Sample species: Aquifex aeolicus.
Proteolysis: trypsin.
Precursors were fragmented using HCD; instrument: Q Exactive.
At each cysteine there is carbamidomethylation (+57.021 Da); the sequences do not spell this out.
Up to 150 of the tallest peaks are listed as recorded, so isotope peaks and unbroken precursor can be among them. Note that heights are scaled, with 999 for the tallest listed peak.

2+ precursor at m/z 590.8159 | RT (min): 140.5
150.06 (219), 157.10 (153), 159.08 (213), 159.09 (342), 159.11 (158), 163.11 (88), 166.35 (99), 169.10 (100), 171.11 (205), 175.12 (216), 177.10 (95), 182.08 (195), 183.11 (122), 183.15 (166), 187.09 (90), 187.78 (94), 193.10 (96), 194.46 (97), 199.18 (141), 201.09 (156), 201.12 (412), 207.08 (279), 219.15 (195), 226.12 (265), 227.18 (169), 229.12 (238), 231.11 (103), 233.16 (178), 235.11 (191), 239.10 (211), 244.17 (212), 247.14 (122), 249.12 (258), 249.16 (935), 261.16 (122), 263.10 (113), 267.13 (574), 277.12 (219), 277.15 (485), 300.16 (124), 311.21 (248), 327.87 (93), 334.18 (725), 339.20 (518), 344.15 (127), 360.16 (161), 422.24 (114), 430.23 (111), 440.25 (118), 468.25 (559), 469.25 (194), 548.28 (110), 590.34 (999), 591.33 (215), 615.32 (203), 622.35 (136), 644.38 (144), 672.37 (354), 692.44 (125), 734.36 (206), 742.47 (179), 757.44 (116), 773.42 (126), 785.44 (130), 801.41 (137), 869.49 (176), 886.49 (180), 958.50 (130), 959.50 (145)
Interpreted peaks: 267.13 (y2), 734.36 (y7), 277.15 (b2), 334.18 (b3), 672.37 (b7), 785.44 (b8), 249.12 (y2-H2O), 548.28 (y5-H2O), 249.16 (a2), 226.12 (PAG internal), 300.16 (GLE internal), 339.20 (GLPA internal), 468.25 (PAGLE internal), 469.25 (PAGLE internal 13C)
Ranking: {"YIGLPAGLEFT": "99%"}
Matched intensity: 36%
Backbone bonds with an ion: 6 of 10
Source protein: Glutaredoxin-like protein (gua, O66753)
Residues: 97-107
Precursor neutral mass: 1179.617 Da
Specificity: one end was not made by the enzyme
Residues the ladder does not order: Y1-I2, P5-G7, F10-T11